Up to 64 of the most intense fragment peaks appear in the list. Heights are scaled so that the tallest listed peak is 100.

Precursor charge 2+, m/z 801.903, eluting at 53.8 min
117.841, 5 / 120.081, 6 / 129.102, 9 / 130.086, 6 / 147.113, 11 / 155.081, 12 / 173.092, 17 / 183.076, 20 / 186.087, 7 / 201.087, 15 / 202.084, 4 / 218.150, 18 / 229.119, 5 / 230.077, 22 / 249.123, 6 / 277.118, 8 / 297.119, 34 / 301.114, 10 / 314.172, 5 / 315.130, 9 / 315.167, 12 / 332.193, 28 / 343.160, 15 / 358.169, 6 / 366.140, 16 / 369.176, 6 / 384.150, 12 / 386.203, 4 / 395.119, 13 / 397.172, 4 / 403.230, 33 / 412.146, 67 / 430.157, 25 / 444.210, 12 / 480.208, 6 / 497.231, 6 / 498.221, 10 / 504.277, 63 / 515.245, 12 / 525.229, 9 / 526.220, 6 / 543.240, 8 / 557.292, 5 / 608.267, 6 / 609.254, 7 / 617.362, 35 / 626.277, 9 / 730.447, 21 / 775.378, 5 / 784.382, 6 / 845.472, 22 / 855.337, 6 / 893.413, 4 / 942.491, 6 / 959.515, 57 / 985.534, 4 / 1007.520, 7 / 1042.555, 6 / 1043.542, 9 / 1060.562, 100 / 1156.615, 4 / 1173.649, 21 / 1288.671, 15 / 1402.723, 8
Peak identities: y1-H2O+ (129.102); y1-NH3+ (130.086); y1+ (147.113); a2+ (173.092); b2-H2O+ (183.076); int(AN) (186.087); b2+ (201.087); int(ND-CO) (202.084); y2+ (218.150); int(DL) (229.119); int(ND) (230.077); b3-H2O+ (297.119); int(AND) (301.114); b3+ (315.130); y3-NH3+ (315.167); y3+ (332.193); int(NDL) (343.160); y4-NH3+ (386.203); y4+ (403.230); b4-H2O+ (412.146); b4+ (430.157); int(NDLT) (444.210); y5+ (504.277); a5+ (515.245); b5-H2O+ (525.229); b5+ (543.240); y6+ (617.362); b6-H2O+ (626.277); y7+ (730.447); y8+ (845.472); y9-NH3+ (942.491); y9+ (959.515); y10-H2O+ (1042.555); y10-NH3+ (1043.542); y10+ (1060.562); y11-NH3+ (1156.615); y11+ (1173.649); y12+ (1288.671); y13+ (1402.723)
Assignment: EANDLTNDLLTANAK (prob. 99%)
Modifications: none; Formula: C66H111N19O27; Calculated monoisotopic mass: 1601.7897 Da; Share of listed intensity explained: 82%; Cleavages seen: 13 of 14; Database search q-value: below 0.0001; From protein: Toxic anion resistance family protein (Pden_2951, A1B691); Position in protein: 302-316

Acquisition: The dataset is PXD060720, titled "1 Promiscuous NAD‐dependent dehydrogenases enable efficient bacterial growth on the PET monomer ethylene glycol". The sample was taken from Paracoccus denitrificans SD1. The sample: material: cells. Digest: trypsin. Run on Orbitrap Exploris 480, fragmented with HCD.